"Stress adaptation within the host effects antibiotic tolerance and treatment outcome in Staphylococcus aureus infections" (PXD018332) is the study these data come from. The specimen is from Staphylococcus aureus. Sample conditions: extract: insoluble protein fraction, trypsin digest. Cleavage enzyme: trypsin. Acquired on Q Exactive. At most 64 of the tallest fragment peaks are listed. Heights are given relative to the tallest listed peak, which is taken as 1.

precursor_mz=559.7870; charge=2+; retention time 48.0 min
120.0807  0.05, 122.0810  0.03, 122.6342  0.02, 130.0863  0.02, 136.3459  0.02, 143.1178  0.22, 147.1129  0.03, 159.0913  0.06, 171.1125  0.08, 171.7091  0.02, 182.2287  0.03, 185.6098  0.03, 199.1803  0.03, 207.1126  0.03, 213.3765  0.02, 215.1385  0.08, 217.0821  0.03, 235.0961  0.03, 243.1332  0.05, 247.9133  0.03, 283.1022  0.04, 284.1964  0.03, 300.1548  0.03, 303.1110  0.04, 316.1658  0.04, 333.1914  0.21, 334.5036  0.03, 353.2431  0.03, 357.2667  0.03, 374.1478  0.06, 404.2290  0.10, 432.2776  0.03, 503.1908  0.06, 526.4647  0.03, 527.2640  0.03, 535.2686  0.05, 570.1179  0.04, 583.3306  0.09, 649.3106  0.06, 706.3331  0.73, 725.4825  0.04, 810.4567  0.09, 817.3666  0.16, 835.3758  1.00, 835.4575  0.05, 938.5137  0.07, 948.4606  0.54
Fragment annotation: y1+ (147.1129); y2+ (333.1914); y3+ (404.2290); y4+ (535.2686); y5+ (649.3106); y6+ (706.3331); y7+ (835.3758); y8+ (948.4606); b2+ (171.1125); b3+ (284.1964); y1-NH3+ (130.0863); y2-NH3+ (316.1658); y7-H2O+ (817.3666); a2+ (143.1178); internal IE-CO (215.1385); internal IE (243.1332); internal IEG (300.1548); internal GNM (303.1110); internal GNMA (374.1478); Imm-W (159.0913)
Interpretation: GIIEGNMAWK
Confidence in the match: 0.99
Modifications: none
Elemental formula: C50H79N13O14S
Calculated mass: 1117.5590 Da
Error: +0.4 ppm
Bond coverage: 8 of 9
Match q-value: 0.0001
Protein match: ATP synthase subunit a (atpB, Q99SE9)
Taxon: Staphylococcus aureus
Precursor neutral mass: 1117.559 Da